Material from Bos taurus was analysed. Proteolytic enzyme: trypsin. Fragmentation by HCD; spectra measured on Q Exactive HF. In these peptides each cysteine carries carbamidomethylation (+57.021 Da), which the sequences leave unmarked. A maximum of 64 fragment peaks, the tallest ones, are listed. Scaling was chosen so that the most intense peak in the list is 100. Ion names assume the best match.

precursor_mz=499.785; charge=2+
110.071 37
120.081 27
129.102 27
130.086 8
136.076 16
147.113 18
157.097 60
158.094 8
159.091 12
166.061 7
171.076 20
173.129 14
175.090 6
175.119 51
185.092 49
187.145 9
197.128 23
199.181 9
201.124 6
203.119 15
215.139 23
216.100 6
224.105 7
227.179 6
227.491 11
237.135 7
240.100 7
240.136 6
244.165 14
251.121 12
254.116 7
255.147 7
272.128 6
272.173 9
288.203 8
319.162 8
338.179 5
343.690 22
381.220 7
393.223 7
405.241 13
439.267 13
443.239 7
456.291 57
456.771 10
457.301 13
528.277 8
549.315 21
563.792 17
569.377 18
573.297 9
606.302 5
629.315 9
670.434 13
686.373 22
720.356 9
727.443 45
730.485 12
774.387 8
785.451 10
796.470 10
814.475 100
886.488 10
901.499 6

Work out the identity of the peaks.
175.119: y1, 288.203: y2, 456.291: y4, 569.377: y5, 727.443: y7, 814.475: y8, 185.092: b2, 272.128: b3, 158.094: y1-NH3, 439.267: y4-NH3, 796.470: y8-H2O, 254.116: b3-H2O, 157.097: a2, 187.145: int. TL-CO, 197.128: int. TL-H2O, 215.139: int. TL

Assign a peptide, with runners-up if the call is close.
SPSGTLPALR, 0.99